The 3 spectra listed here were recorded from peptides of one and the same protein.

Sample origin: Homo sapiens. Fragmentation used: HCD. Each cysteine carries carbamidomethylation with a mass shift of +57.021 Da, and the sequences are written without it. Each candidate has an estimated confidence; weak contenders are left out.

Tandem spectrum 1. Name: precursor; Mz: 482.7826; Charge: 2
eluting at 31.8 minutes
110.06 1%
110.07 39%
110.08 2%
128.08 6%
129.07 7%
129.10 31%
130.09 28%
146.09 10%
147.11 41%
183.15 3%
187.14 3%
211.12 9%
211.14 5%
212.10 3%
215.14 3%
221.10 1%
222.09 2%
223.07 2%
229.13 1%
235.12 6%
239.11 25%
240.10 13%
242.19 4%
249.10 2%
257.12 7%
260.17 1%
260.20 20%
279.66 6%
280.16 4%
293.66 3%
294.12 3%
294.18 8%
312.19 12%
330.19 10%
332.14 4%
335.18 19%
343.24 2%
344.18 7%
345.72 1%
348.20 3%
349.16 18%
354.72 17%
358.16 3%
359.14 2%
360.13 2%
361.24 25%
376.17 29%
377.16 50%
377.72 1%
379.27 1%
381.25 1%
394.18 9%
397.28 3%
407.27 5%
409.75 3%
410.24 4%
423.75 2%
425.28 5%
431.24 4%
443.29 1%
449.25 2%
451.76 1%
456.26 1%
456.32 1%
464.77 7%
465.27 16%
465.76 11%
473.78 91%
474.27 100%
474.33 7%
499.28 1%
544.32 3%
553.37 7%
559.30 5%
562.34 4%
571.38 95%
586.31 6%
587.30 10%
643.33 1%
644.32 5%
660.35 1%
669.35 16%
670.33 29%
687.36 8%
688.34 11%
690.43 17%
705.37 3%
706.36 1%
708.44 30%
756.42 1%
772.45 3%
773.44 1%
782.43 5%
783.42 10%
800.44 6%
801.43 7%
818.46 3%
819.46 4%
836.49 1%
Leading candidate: QQHPLTLK (confidence 0.99)
Marked peaks: 147.11 -> y1, 260.20 -> y2, 361.24 -> y3, 474.33 -> y4, 571.38 -> y5, 708.44 -> y6, 354.72 -> y6++, 836.49 -> y7, 257.12 -> b2, 394.18 -> b3, 705.37 -> b6, 818.46 -> b7, 129.10 -> y1-H2O, 130.09 -> y1-NH3, 242.19 -> y2-H2O, 343.24 -> y3-H2O, 456.32 -> y4-H2O, 553.37 -> y5-H2O, 690.43 -> y6-H2O, 345.72 -> y6-H2O++, 409.75 -> y7-H2O++, 410.24 -> y7-NH3++, 239.11 -> b2-H2O, 240.10 -> b2-NH3, 376.17 -> b3-H2O, 377.16 -> b3-NH3, 586.31 -> b5-H2O, 587.30 -> b5-NH3, 293.66 -> b5-H2O++, 687.36 -> b6-H2O, 688.34 -> b6-NH3, 344.18 -> b6-H2O++, 800.44 -> b7-H2O, 801.43 -> b7-NH3, 229.13 -> a2, 473.78 -> precursor-H2O++, 474.27 -> precursor-NH3++, 183.15 -> int. PL-CO, 187.14 -> int. LT-CO, 211.14 -> int. PL, 215.14 -> int. LT, 235.12 -> int. HP, 294.18 -> int. PLT-H2O, 312.19 -> int. PLT, 348.20 -> int. HPL, 425.28 -> int. PLTL, 449.25 -> int. HPLT, 110.07 -> imm. H

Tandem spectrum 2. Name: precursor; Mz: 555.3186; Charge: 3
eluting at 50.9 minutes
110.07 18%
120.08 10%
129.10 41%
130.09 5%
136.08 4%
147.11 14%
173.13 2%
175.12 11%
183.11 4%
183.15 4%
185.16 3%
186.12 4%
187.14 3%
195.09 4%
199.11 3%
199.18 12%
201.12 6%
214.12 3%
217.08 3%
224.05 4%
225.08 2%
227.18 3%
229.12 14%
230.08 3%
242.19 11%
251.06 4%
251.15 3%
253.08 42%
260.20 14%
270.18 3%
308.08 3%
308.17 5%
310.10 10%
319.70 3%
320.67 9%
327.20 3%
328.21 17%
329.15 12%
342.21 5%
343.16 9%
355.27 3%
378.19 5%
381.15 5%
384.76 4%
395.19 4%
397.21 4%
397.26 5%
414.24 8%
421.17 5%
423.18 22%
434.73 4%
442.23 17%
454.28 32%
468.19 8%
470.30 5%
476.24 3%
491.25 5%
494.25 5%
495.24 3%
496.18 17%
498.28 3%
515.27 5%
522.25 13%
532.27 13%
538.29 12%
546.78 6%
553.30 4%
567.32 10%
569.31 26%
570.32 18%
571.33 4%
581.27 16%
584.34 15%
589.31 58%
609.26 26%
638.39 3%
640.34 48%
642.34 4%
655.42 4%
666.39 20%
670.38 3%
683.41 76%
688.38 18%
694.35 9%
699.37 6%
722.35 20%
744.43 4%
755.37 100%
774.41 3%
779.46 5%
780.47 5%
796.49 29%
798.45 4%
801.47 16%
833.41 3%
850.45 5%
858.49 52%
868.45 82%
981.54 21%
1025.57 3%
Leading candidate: LKLDNVLLDADGHIK (confidence 0.99)
Marked peaks: 147.11 -> y1, 260.20 -> y2, 397.26 -> y3, 454.28 -> y4, 569.31 -> y5, 640.34 -> y6, 320.67 -> y6++, 755.37 -> y7, 378.19 -> y7++, 868.45 -> y8, 434.73 -> y8++, 981.54 -> y9, 242.19 -> b2, 355.27 -> b3, 470.30 -> b4, 584.34 -> b5, 683.41 -> b6, 342.21 -> b6++, 796.49 -> b7, 129.10 -> y1-H2O, 130.09 -> y1-NH3, 850.45 -> y8-H2O, 589.31 -> y11-NH3++, 567.32 -> b5-NH3, 666.39 -> b6-NH3, 779.46 -> b7-NH3, 655.42 -> a6, 186.12 -> int. NV-CO, 195.09 -> int. GH, 199.18 -> int. LL-CO, 201.12 -> int. LD-CO, 214.12 -> int. NV, 227.18 -> int. LL, 229.12 -> int. LD, 230.08 -> int. DN, 251.15 -> int. HI, 308.17 -> int. GHI, 327.20 -> int. NVL, 329.15 -> int. DNV, 343.16 -> int. LDN, 381.15 -> int. ADGH, 442.23 -> int. LDNV, 110.07 -> imm. H

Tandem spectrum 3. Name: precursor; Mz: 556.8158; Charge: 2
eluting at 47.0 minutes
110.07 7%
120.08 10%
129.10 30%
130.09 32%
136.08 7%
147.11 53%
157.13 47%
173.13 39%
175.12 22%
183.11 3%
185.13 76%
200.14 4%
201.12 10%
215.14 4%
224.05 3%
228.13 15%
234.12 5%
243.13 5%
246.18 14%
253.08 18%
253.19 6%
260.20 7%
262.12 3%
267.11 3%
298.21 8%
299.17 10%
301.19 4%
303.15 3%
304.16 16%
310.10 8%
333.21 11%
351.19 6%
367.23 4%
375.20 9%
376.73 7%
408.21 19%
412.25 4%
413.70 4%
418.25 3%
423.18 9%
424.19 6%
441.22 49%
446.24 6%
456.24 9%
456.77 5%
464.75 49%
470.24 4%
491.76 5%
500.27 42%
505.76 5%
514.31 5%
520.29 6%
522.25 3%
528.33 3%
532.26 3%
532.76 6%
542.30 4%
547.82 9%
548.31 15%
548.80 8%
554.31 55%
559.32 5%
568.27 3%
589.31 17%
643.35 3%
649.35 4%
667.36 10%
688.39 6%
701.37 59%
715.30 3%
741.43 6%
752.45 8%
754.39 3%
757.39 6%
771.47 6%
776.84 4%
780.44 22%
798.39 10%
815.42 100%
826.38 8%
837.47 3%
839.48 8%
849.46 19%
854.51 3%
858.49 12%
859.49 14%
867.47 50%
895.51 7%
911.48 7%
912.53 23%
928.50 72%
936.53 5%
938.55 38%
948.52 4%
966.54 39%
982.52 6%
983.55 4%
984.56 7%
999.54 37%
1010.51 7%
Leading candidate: IALNFLHER (confidence 0.99)
Marked peaks: 175.12 -> y1, 304.16 -> y2, 441.22 -> y3, 554.31 -> y4, 701.37 -> y5, 351.19 -> y5++, 815.42 -> y6, 408.21 -> y6++, 928.50 -> y7, 464.75 -> y7++, 999.54 -> y8, 500.27 -> y8++, 185.13 -> b2, 298.21 -> b3, 412.25 -> b4, 559.32 -> b5, 798.39 -> y6-NH3, 911.48 -> y7-NH3, 456.24 -> y7-NH3++, 982.52 -> y8-NH3, 491.76 -> y8-NH3++, 542.30 -> b5-NH3, 157.13 -> a2, 200.14 -> int. LN-CO, 228.13 -> int. LN, 234.12 -> int. NF-CO, 262.12 -> int. NF, 299.17 -> int. ALN, 375.20 -> int. LNF, 446.24 -> int. ALNF, 110.07 -> imm. H, 120.08 -> imm. F

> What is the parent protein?
Protein kinase C zeta type (PRKCZ, Q05513).

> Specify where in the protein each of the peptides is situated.
QQHPLTLK (52-59), IALNFLHER (362-370), LKLDNVLLDADGHIK (377-391).

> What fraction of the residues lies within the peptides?
Together they cover 32 out of 592 residues (5%).